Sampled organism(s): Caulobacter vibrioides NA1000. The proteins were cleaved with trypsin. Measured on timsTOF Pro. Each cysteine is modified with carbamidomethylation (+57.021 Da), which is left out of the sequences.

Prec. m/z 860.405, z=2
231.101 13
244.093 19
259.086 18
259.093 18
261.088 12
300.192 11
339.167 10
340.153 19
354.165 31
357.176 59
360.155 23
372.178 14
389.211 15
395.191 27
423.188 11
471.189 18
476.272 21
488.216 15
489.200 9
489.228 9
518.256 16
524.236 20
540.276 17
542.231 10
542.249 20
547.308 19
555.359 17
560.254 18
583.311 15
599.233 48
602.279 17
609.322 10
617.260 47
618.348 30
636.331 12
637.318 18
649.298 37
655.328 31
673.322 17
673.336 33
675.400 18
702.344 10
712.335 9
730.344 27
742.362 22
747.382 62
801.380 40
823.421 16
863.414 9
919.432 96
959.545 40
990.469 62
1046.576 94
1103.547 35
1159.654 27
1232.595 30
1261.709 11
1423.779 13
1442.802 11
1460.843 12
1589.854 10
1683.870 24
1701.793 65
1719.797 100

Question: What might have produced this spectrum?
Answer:
1. QDLMELAGNVMENAGK, probability 99%

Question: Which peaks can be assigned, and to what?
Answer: 389.211: y(4)+; 518.256: y(5)+; 649.298: y(6)+; 919.432: y(9)+; 990.469: y(10)+; 1103.547: y(11)+; 1232.595: y(12)+; 244.093: b(2)+; 357.176: b(3)+; 488.216: b(4)+; 617.260: b(5)+; 730.344: b(6)+; 801.380: b(7)+; 673.322: y(13)-H2O++; 339.167: b(3)-H2O+; 340.153: b(3)-NH3+; 471.189: b(4)-NH3+; 712.335: b(6)-H2O+; 702.344: a(6)+; 1719.797: precursor+; 360.155: int(DLM); 489.200: int(DLME)

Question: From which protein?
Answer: histidine kinase (CCNA_02853, A0A0H3CAV5), residues 360 to 375.